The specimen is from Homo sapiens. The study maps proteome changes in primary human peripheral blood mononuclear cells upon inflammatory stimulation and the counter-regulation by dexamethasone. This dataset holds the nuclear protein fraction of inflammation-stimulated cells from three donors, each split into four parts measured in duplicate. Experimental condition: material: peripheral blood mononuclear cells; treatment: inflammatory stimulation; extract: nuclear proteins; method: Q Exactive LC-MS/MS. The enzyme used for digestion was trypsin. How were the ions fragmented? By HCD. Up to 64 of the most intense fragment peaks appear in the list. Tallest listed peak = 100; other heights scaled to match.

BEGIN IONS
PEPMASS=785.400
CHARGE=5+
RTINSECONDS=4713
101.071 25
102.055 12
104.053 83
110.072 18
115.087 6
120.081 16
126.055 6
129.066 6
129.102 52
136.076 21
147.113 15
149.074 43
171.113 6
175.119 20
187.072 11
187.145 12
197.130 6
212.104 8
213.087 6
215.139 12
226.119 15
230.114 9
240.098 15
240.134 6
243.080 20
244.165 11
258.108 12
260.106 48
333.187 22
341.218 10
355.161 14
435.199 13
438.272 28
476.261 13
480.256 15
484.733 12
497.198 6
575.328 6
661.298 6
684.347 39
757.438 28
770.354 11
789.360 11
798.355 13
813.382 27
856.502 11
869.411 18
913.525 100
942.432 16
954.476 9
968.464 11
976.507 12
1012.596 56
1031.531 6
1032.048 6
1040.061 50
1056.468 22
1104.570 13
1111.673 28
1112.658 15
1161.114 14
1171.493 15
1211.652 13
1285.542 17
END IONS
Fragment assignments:
913.525  y8
104.053  Imm-M
1012.596  y9
129.102  y1-18
1040.061  y18^2
260.106  b2
757.438  y6
438.272  y4
1111.673  y10
101.071  Imm-Q
136.076  Imm-Y
243.080  b2-17
110.072  Imm-H
226.119  internal PQ
240.098  internal QE-18
147.113  y1
355.161  internal PQE
1161.114  y20^2
1104.570  y19^2
1211.652  y21^2
798.355  internal PYERDH
476.261  internal GVYR
187.145  internal LT-28
215.139  internal LT
102.055  Imm-E
258.108  internal QE
244.165  y2
856.502  y7
341.218  y3
230.114  internal QE-28
661.298  internal PYERD
171.113  y3^2
197.130  internal LT-18
ID: MQQENM[+15.9949]KPQEQLTLEPYERDHAVVVGVYRPPPK
Confidence in the match: strong, 90%
Modified residues: oxidation on M6
Calculated monoisotopic mass: 3921.9506 Da
Explained intensity: 64%
Cleavages seen: 14 of 32
From protein: rRNA 2'-O-methyltransferase fibrillarin (FBL, P22087)
Protein's organism: Homo sapiens
Neutral mass: 3921.964 Da
Residues whose order the peaks leave open: M1-Q2, Q3-L12, P16-V23, Y28-R29